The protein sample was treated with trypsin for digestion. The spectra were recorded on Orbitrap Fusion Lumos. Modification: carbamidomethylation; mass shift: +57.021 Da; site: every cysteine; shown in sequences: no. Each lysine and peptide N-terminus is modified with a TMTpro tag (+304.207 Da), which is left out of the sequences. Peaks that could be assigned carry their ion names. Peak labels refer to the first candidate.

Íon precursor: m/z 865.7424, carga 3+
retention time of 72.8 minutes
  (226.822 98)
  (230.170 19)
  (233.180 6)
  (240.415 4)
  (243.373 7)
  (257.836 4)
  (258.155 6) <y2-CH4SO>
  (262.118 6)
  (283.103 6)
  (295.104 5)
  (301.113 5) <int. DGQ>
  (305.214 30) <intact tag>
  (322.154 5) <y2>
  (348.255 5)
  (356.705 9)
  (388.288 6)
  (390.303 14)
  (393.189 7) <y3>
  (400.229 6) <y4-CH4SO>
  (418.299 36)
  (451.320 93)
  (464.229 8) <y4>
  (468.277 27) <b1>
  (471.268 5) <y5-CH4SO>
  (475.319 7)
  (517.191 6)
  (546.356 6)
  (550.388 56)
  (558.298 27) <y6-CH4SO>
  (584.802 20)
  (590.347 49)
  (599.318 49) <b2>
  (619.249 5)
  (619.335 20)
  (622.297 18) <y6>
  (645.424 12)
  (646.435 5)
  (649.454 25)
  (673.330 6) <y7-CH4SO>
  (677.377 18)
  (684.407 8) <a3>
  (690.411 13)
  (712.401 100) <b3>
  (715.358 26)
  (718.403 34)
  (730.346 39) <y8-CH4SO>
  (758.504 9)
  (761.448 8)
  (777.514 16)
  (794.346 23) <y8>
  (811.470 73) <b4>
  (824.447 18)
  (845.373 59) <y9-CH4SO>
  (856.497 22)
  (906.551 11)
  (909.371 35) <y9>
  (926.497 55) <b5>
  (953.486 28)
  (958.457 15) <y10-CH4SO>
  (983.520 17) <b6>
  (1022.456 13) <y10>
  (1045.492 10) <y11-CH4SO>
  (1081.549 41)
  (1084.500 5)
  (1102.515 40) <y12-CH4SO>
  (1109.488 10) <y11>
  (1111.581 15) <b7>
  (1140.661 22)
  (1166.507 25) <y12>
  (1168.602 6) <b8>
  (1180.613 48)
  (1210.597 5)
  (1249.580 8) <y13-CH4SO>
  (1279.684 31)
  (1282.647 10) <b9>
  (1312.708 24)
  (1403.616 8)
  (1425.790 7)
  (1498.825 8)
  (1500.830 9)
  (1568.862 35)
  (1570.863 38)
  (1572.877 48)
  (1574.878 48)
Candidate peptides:
1. YMLVDGQGNFGSIDGDSAAAM(ox)R, probability 99%
Molecular formula: C103[13C]7H172N28[15N]2O38S2; Mass error: -0.5 ppm; Explained intensity: 41%; Bonds covered: 18 of 21; Precursor neutral mass: 2594.205 Da
Likely interfering peptide: LGDSFEQVVK (2+), giving y1 451.320, b2 475.319, y2 550.388, b3 590.347, y3 649.454, b4 677.377, y4 777.514, b5 824.447, y5 906.551, b6 953.486, b7 1081.549, y7 1140.661, b8 1180.613, b9 1279.684, y9 1312.708